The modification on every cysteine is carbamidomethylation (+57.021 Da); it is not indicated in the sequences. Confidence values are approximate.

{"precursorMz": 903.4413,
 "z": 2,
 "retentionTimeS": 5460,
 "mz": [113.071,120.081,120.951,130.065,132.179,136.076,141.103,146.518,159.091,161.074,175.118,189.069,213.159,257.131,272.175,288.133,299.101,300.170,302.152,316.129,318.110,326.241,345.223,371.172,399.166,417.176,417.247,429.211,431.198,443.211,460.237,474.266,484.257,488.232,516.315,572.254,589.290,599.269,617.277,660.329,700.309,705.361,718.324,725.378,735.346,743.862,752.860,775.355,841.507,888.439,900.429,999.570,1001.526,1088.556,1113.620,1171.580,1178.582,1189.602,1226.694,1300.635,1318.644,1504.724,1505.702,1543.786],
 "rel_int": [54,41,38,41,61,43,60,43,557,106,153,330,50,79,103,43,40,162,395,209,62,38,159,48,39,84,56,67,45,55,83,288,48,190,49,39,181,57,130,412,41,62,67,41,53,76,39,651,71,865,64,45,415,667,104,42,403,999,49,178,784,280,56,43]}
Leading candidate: GMLWETSLLDADEGIR (confidence 0.99)
Error: +0.8 ppm | Backbone bonds with an ion: 13 of 15 | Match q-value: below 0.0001 | Residues the ladder does not order: G1-M2, G14-I15
Matched peaks:
175.12,y1
345.22,y3
474.27,y4
589.29,y5
660.33,y6
775.36,y7
888.44,y8
1001.53,y9
1088.56,y10
1189.60,y11
1318.64,y12
1504.72,y13
752.86,y13^2
189.07,b2
302.15,b3
488.23,b4
617.28,b5
718.32,b6
1300.64,y12-18
743.86,y13-18^2
599.27,b5-18
700.31,b6-18
900.43,b8-18
161.07,a2
460.24,a4
272.18,internal-LW-28
288.13,internal-WE-28
300.17,internal-LW
316.13,internal-WE
399.17,internal-WET-18
417.18,internal-WET
429.21,internal-LWE
159.09,immonium W

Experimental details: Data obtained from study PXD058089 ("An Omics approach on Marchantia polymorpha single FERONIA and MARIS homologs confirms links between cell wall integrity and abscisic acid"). Sample: Marchantia polymorpha. Recorded for this sample: run type: fraction series; material: thallus with rhizoids; pooled conditions: Tak-1, Tak-2, Mpfer-1, Mpmri-1; extract: strong cation exchange fractionation; fraction: SCX fraction 8. enzyme=trypsin. Recorded with HCD fragmentation (instrument: Q Exactive Plus).